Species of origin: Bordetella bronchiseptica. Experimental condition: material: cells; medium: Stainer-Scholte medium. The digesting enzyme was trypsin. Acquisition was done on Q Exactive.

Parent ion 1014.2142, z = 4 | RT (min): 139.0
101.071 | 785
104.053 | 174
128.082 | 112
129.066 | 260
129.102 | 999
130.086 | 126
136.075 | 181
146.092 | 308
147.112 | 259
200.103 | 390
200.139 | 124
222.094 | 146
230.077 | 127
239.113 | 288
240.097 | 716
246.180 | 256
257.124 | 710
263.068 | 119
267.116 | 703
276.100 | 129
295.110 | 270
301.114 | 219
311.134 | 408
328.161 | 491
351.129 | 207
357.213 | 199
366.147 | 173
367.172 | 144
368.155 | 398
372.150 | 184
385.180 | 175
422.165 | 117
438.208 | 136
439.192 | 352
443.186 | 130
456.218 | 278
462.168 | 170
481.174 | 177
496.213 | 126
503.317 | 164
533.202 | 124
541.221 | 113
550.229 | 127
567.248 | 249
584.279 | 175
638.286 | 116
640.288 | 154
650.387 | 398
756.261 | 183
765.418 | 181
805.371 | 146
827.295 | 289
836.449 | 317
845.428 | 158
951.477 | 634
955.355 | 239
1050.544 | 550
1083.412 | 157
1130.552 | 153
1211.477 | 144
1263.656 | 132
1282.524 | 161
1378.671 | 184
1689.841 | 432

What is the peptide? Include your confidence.
1. MYADM[Oxidation]QAQQQAQQQQAADNAKPVDDNVVDADFKEVK | firm, 99%

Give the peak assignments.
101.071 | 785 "imm. Q"
104.053 | 174 "imm. M"
128.082 | 112 "none"
129.066 | 260 "none"
129.102 | 999 "y1-H2O"
130.086 | 126 "y1-NH3"
136.075 | 181 "imm. Y"
146.092 | 308 "none"
147.112 | 259 "y1"
200.103 | 390 "int(QA)"
200.139 | 124 "int(AK)"
222.094 | 146 "none"
230.077 | 127 "int(DN)"
239.113 | 288 "none"
240.097 | 716 "none"
246.180 | 256 "y2"
257.124 | 710 "int(QQ)"
263.068 | 119 "int(DM[Oxidation])"
267.116 | 703 "a2"
276.100 | 129 "int(M[Oxidation]Q)"
295.110 | 270 "b2"
301.114 | 219 "int(ADN)"
311.134 | 408 "none"
328.161 | 491 "int(QAQ)"
351.129 | 207 "none"
357.213 | 199 "y3-H2O"
366.147 | 173 "b3"
367.172 | 144 "none"
368.155 | 398 "none"
372.150 | 184 "int(AADN)"
385.180 | 175 "int(QQQ)"
422.165 | 117 "none"
438.208 | 136 "none"
439.192 | 352 "none"
443.186 | 130 "none"
456.218 | 278 "int(QAQQ)"
462.168 | 170 "none"
481.174 | 177 "b4"
496.213 | 126 "none"
503.317 | 164 "y4"
533.202 | 124 "none"
541.221 | 113 "int(PVDDN)"
550.229 | 127 "none"
567.248 | 249 "none"
584.279 | 175 "none"
638.286 | 116 "none"
640.288 | 154 "int(PVDDNV)"
650.387 | 398 "y5"
756.261 | 183 "b6"
765.418 | 181 "y6"
805.371 | 146 "none"
827.295 | 289 "b7"
836.449 | 317 "y7"
845.428 | 158 "y15^2+"
951.477 | 634 "y8"
955.355 | 239 "b8"
1050.544 | 550 "y9"
1083.412 | 157 "b9"
1130.552 | 153 "y21^2+"
1211.477 | 144 "b10"
1263.656 | 132 "y11"
1282.524 | 161 "b11"
1378.671 | 184 "y12"
1689.841 | 432 "y15"